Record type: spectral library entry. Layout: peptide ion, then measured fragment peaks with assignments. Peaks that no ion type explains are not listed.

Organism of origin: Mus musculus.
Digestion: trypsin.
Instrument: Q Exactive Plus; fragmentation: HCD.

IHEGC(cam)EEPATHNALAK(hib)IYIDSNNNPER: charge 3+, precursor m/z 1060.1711
110.072 610 immonium H
175.120 201 y(1)
223.156 182 a(2)
251.151 999 b(2)
252.109 75 int(HN)
267.109 147 int(HE)
380.194 415 b(3)
384.189 90 y(3)-NH3
401.216 231 y(3)
515.263 87 y(4)
521.249 69 int(PATHN)
629.304 75 y(5)
631.266 70 b(11)++
688.286 352 b(12)++
714.810 114 b(13)-H2O++
723.812 619 b(13)++
726.292 96 b(6)
780.352 225 b(14)++
815.878 257 b(15)++
830.377 569 y(7)
855.332 316 b(7)
914.438 74 b(16)-NH3++
922.932 168 b(16)++
945.403 407 y(8)
1058.485 437 y(9)
1106.460 102 b(10)-H2O
1124.479 125 b(10)
1162.582 111 y(20)++
1221.553 850 y(10)
1334.636 451 y(11)
1548.748 194 y(12)
1619.815 182 y(13)
1630.716 71 b(15)
Conf.: 90%